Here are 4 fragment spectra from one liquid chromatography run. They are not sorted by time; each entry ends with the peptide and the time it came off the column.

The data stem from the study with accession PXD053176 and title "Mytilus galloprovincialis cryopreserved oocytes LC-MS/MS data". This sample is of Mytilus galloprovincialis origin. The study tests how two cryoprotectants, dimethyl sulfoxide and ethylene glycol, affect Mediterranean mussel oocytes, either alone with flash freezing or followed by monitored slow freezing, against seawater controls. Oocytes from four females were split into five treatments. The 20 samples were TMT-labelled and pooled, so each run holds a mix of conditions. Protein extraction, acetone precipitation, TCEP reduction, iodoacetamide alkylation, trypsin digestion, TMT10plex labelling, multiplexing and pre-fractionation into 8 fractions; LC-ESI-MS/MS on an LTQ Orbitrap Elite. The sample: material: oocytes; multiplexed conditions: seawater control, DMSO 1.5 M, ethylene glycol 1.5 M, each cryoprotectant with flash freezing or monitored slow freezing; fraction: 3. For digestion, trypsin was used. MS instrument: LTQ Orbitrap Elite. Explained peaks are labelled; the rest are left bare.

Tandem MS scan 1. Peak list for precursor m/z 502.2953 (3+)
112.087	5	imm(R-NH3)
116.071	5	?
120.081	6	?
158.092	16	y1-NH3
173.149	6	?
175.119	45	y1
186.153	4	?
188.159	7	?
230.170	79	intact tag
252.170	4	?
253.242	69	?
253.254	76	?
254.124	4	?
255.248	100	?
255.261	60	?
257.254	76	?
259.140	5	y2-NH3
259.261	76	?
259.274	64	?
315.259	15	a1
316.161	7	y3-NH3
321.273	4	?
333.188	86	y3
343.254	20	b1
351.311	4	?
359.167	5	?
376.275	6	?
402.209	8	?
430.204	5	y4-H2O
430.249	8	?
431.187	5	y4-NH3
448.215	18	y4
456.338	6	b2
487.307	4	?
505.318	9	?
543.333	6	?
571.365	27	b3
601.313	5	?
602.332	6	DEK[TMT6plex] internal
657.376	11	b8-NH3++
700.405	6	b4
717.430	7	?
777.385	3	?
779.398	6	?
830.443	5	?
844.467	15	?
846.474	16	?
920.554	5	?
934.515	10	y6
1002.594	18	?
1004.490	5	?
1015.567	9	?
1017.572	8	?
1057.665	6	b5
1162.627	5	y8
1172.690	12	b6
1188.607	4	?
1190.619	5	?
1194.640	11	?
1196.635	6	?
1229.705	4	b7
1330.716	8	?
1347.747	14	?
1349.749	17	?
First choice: [TMT6plex]-ILDEK[TMT6plex]N[Deamidated]GTR (confidence 99%)
Retention time: 77.8 min

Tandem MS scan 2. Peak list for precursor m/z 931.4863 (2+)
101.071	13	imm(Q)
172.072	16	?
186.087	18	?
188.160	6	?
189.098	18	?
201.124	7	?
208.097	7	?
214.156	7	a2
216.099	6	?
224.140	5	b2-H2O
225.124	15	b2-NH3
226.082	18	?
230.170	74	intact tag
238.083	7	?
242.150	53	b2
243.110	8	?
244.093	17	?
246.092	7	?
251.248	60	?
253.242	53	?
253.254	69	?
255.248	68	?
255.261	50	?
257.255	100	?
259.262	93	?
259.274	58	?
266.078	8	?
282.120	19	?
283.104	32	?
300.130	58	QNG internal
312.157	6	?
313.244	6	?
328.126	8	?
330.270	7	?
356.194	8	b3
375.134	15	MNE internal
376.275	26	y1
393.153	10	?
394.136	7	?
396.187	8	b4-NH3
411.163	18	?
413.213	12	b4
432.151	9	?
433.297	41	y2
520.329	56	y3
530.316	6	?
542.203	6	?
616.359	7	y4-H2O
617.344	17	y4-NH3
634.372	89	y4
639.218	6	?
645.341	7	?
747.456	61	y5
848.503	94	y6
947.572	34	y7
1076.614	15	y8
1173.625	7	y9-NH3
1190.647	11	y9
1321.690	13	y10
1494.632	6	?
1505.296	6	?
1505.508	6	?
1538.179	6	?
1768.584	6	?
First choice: LQNGQMNEVTLNSGK[TMT6plex] (confidence 99%)
Retention time: 84.5 min

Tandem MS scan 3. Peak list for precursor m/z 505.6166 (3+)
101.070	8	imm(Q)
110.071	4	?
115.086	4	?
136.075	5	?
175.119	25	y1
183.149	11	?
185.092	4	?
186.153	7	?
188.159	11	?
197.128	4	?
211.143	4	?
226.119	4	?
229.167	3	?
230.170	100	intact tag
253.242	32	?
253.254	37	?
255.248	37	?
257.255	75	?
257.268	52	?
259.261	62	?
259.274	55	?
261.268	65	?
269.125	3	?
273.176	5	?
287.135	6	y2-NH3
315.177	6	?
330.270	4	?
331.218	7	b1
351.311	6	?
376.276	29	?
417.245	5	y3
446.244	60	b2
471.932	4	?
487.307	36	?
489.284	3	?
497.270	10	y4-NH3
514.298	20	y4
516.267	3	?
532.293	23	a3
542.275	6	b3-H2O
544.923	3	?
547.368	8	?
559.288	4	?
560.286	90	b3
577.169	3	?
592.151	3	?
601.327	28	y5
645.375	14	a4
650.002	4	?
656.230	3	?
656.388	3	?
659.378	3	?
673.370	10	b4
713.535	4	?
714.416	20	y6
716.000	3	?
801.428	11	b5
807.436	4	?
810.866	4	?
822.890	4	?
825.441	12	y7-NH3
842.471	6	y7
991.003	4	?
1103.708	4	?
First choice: [TMT6plex]-TN[Deamidated]NIQLSPIER (confidence 95%)
Retention time: 102.6 min

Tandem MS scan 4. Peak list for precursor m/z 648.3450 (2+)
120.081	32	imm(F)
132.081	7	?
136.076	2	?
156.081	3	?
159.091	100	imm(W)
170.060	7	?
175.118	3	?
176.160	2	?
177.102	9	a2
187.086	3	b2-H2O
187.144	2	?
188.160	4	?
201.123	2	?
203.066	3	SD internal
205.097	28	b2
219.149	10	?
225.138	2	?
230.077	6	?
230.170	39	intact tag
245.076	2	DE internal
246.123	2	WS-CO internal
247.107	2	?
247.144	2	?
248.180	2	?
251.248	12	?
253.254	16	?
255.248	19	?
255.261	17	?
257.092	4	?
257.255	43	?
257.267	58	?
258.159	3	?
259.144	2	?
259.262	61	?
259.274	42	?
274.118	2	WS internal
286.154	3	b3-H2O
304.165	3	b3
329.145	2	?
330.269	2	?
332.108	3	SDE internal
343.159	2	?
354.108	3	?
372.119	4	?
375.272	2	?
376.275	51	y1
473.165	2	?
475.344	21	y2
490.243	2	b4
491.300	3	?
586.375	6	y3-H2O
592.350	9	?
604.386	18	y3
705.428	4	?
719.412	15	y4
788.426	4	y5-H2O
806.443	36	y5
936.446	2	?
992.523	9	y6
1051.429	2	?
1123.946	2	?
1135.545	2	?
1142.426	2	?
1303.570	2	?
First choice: FGVWSDEVK[TMT6plex] (confidence 99%)
Retention time: 113.0 min